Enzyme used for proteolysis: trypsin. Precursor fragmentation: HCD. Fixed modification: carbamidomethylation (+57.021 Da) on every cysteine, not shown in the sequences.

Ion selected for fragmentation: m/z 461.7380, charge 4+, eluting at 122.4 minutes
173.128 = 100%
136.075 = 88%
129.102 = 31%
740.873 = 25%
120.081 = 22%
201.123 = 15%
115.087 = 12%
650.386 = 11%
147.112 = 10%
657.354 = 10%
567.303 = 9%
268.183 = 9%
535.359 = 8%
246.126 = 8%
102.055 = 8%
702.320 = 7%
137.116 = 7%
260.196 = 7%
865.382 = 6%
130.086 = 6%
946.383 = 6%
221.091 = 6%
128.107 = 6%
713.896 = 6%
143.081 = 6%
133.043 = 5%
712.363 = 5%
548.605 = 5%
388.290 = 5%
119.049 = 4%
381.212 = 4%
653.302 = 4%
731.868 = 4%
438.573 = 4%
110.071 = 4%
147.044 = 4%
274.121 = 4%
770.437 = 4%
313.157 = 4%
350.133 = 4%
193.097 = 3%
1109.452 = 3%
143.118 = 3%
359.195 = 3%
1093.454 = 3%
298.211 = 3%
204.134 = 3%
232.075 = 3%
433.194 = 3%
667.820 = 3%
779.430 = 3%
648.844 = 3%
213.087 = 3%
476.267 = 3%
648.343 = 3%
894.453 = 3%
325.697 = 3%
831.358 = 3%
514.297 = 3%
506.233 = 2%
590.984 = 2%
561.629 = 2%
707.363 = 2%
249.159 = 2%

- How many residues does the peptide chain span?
  15 residues long.

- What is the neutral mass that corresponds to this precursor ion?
  First m/z − 1.00728, then × 4: 1842.923 Da.

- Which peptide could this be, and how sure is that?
  SIYGERFPDEN(deam)FKLK
Chance of being right: 0.99

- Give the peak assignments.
  147.112 -> y1 | 260.196 -> y2 | 388.290 -> y3 | 535.359 -> y4 | 268.183 -> y4^2 | 650.386 -> y5 | 325.697 -> y5^2 | 779.430 -> y6 | 894.453 -> y7 | 712.363 -> y11^2 | 740.873 -> y12^2 | 548.605 -> y13^3 | 201.123 -> b2 | 129.102 -> y1-H2O | 130.086 -> y1-NH3 | 381.212 -> y6-H2O^2 | 731.868 -> y12-H2O^2 | 173.128 -> a2 | 193.097 -> internal YG-CO | 213.087 -> internal PD | 221.091 -> internal YG | 350.133 -> internal YGE | 506.233 -> internal YGER | 102.055 -> Imm-E | 120.081 -> Imm-F | 136.075 -> Imm-Y